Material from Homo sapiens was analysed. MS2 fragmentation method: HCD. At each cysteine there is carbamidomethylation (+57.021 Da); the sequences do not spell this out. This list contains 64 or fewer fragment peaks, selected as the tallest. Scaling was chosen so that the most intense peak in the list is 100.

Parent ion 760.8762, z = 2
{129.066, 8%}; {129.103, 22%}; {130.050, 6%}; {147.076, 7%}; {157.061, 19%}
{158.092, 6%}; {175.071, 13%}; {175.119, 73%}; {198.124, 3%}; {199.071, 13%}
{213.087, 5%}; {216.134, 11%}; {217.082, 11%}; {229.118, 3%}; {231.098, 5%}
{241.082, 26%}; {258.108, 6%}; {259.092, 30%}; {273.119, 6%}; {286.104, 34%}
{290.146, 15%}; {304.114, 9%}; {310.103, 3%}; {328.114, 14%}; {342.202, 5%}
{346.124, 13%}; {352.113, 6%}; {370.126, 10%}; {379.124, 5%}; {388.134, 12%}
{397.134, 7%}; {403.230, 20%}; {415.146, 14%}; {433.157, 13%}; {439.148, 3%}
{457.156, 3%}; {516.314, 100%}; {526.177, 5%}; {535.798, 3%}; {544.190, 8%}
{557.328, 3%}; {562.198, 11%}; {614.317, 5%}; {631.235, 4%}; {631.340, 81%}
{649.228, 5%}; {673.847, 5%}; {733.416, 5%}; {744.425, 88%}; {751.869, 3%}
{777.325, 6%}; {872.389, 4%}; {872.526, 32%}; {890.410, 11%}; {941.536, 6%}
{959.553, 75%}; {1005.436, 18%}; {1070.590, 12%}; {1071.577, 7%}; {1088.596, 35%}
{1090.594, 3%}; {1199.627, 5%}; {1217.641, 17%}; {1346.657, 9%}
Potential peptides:
1) SSEEESKIDLLDR | 0.99
Mods: none
Bonds covered: 11 of 12
Species: Homo sapiens
Observed mass: 1519.738 Da
Residues whose order the peaks leave open: none
Peak annotations: 175.119 -> y1, 290.146 -> y2, 403.230 -> y3, 516.314 -> y4, 631.340 -> y5, 744.425 -> y6, 872.526 -> y7, 959.553 -> y8, 1088.596 -> y9, 1217.641 -> y10, 673.847 -> y11++, 175.071 -> b2, 304.114 -> b3, 433.157 -> b4, 562.198 -> b5, 649.228 -> b6, 777.325 -> b7, 890.410 -> b8, 1005.436 -> b9, 158.092 -> y1-NH3, 273.119 -> y2-NH3, 614.317 -> y5-NH3, 941.536 -> y8-H2O, 1070.590 -> y9-H2O, 1071.577 -> y9-NH3, 535.798 -> y9-H2O++, 1199.627 -> y10-H2O, 157.061 -> b2-H2O, 286.104 -> b3-H2O, 415.146 -> b4-H2O, 544.190 -> b5-H2O, 147.076 -> a2, 751.869 -> precursor-H2O++, 198.124 -> int(SK-H2O), 199.071 -> int(SE-H2O), 216.134 -> int(SK), 217.082 -> int(SE), 229.118 -> int(ID), 231.098 -> int(EE-CO), 241.082 -> int(EE-H2O), 259.092 -> int(EE), 328.114 -> int(SEE-H2O), 342.202 -> int(IDL), 346.124 -> int(SEE), 370.126 -> int(EEE-H2O), 388.134 -> int(EEE)